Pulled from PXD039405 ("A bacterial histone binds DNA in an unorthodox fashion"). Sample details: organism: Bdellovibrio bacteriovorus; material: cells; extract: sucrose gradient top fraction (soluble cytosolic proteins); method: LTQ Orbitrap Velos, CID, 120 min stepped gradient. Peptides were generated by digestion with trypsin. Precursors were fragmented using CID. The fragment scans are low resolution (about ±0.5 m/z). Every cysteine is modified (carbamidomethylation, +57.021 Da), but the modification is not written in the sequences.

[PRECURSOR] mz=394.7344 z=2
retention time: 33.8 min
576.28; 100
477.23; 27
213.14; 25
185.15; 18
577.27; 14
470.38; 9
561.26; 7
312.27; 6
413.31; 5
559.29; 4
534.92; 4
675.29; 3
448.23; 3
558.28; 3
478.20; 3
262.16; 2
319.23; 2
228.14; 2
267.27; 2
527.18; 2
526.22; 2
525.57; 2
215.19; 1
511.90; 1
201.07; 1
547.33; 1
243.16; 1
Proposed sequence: IVVTGGSR
Estimated probability: 0.99
Competing matches: none
Formula: C33H61N11O11
Calculated mass: 787.4552 Da
Mass error: -1.2 ppm
Bonds covered: 6 of 7
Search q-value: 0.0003
Neutral mass: 787.454 Da
Marked peaks:
a2+: 185.15
b2+: 213.14
y2+: 262.16
b3+: 312.27
y3+: 319.23
b4+: 413.31
b5+: 470.38
y5+: 477.23
y5+ isotope: 478.20
y6-H2O+: 558.28
y6-NH3+: 559.29
y6+: 576.28
y6+ isotope: 577.27
y7+: 675.29